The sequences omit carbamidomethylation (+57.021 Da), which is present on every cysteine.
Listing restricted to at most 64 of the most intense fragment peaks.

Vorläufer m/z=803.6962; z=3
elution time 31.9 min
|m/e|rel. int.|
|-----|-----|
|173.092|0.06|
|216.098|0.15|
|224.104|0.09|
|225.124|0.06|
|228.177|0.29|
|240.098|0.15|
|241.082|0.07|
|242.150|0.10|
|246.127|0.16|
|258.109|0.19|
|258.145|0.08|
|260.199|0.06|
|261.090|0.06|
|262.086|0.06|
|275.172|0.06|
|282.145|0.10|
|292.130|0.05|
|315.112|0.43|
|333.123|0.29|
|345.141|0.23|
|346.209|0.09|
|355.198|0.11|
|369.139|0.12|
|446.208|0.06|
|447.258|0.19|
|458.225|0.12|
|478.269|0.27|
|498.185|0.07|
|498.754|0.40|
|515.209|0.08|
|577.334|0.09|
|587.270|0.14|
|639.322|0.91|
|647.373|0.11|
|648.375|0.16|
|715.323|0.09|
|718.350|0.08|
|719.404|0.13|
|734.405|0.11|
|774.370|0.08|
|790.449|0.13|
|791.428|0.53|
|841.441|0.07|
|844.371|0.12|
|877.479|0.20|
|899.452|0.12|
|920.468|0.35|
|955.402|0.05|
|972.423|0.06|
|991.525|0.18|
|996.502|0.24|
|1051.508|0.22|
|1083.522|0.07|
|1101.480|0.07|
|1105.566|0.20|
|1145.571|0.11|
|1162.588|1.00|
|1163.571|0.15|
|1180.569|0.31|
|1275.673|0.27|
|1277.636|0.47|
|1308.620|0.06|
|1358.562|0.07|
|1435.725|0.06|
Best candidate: TNELEQEQEQEMEGSSLTAQK - confident
Mods: none | Chemical formula: C96H157N27O43S | Monoisotopic mass: 2408.0649 Da | Organism: Equus caballus | Order not shown by the fragments: T1-N2, Q10-E11, S16-L17, Q20-K21
Peak identities: b2 at 216.098 | y2-17 at 258.145 | y2 at 275.172 | b3 at 345.141 | y3 at 346.209 | y4 at 447.258 | b4 at 458.225 | internal-EQEQ at 515.209 | b5 at 587.270 | y6 at 647.373 | b6 at 715.323 | y7 at 734.405 | y8 at 791.428 | b7 at 844.371 | y9 at 920.468 | b8-17 at 955.402 | b8 at 972.423 | y10 at 1051.508 | b9 at 1101.480 | y12 at 1308.620 | b11 at 1358.562
Probable co-eluting peptide: IQGQELTAYQPPSPPAQSGFHR (3+), giving b2 at 242.150 | b8 at 841.441 | y8 at 899.452 | y9 at 996.502 | y12 at 1277.636

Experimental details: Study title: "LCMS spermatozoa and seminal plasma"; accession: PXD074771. The sample was obtained from Equus caballus. Recorded for this sample: material: spermatozoa (semen pellet). Peptides were generated by digestion with trypsin. Note that the data were acquired on Q Exactive HF with HCD fragmentation.